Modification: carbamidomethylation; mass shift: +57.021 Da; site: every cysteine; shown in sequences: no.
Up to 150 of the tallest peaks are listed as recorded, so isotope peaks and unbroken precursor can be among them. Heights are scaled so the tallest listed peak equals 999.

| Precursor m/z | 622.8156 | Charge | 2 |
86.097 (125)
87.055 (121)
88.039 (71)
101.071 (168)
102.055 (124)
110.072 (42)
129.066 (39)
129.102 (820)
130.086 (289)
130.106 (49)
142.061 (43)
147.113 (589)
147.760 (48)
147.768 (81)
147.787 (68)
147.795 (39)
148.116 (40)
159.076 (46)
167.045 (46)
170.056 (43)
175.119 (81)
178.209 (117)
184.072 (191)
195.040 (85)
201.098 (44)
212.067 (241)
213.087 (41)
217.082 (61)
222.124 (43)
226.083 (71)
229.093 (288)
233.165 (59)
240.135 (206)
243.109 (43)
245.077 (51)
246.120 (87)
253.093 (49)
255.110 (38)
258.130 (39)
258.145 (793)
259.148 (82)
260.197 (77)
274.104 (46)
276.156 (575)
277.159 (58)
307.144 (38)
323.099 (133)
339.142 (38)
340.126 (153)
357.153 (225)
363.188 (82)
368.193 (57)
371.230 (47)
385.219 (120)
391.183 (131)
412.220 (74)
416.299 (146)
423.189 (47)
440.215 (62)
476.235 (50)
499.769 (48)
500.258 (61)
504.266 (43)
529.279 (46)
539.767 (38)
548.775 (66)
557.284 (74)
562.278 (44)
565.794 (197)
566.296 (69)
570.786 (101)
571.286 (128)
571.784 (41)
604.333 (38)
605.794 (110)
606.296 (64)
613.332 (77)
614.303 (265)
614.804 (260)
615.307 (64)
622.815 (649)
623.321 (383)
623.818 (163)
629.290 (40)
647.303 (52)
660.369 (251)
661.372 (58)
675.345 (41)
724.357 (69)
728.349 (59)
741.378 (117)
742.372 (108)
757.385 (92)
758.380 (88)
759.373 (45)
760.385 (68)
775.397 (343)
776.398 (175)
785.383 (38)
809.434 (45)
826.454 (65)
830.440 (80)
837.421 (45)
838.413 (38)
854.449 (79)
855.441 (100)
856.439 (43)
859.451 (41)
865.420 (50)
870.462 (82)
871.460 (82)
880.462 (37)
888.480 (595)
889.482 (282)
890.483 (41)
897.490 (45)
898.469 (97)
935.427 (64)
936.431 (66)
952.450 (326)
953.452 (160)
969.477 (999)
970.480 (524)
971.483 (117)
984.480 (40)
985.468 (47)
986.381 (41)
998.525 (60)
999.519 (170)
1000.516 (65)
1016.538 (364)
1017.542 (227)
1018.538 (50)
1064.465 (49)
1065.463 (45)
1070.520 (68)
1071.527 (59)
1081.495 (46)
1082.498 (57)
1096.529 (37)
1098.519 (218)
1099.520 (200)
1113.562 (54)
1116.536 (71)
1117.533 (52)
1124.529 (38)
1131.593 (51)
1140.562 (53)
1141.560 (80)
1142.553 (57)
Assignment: ISGN[Deamidated]PN[Deamidated]RN[Deamidated]IEK
Probability: 0.55
Alternatives: ISGNPN[Deamidated]RN[Deamidated]IEK selected as M+1, 0.25
Deamidation and a 13C precursor both add about 1 Da.
Peak identities (best match): 86.097 is Imm-L/I, 102.055 is Imm-E, 129.102 is y1-H2O, 130.086 is y1-NH3, 130.106 is y1-H2O iso1, 147.113 is y1, 213.087 is int(N[Deamidated]P), 240.135 is b3-H2O, 258.145 is b3, 259.148 is b3 iso1, 276.156 is y2, 277.159 is y2 iso1, 371.230 is y3-H2O, 385.219 is int(RN[Deamidated]I), 476.235 is b9-H2O++, 504.266 is y4, 614.303 is precursor-NH3++, 614.804 is precursor-NH3++ iso1, 615.307 is precursor-NH3++ iso2, 622.815 is precursor++, 623.321 is precursor++ iso1, 623.818 is precursor++ iso2, 660.369 is y5, 661.372 is y5 iso1, 757.385 is y6-H2O, 758.380 is y6-H2O iso1, 759.373 is y6-H2O iso2, 775.397 is y6, 776.398 is y6 iso1, 854.449 is y7-H2O, 952.450 is b9-NH3, 953.452 is b9-NH3 iso1, 969.477 is b9, 970.480 is b9 iso1, 971.483 is b9 iso2, 1070.520 is a10, 1071.527 is a10 iso1, 1081.495 is b10-NH3, 1082.498 is b10-NH3 iso1, 1098.519 is b10, 1099.520 is b10 iso1

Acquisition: The specimen is from Borreliella burgdorferi. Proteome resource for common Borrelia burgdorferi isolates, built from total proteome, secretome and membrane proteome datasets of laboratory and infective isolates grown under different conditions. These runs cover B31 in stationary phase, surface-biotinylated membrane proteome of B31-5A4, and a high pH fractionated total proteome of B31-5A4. Experimental condition: run type: fraction series; strain: B31-5A4; extract: total proteome, high pH reversed-phase fractionation; fraction: fraction 6.